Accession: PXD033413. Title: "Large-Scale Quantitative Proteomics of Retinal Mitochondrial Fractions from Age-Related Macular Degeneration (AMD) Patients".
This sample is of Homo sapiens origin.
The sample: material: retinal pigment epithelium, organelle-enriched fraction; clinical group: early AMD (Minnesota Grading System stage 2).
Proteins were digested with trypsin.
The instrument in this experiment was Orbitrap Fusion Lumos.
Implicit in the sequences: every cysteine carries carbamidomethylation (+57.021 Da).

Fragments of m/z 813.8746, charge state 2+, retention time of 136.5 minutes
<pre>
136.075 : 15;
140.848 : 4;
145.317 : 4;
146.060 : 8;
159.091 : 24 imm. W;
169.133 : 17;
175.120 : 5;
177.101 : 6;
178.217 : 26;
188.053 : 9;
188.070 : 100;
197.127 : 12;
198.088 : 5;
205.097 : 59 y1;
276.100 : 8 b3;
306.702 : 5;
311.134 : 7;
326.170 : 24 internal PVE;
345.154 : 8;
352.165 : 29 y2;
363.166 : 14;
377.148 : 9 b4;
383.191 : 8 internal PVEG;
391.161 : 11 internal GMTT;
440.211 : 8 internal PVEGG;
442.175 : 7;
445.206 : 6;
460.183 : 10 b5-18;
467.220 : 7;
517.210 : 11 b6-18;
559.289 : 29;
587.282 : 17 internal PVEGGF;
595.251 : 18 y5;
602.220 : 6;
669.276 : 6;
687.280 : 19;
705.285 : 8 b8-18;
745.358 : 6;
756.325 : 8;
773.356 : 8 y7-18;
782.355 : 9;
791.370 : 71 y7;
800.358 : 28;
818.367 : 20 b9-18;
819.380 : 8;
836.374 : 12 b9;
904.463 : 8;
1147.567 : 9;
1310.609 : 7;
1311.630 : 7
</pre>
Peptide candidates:
- SGMTTGSTLPVEGGFW | good, 90%
Modifications: none | Chemical formula: C72H107N17O24S | Monoisotopic mass: 1625.7396 Da | Precursor error: -3.0 ppm | Share of listed intensity explained: 46% | Bond coverage: 6 of 15 | Protein: L-xylulose reductase (DCXR, Q7Z4W1) | Organism: Homo sapiens | Peptide ends: one end was not made by the enzyme | Residues the ladder does not order: S1-M3, T5-L9, P10-V11, E12-G14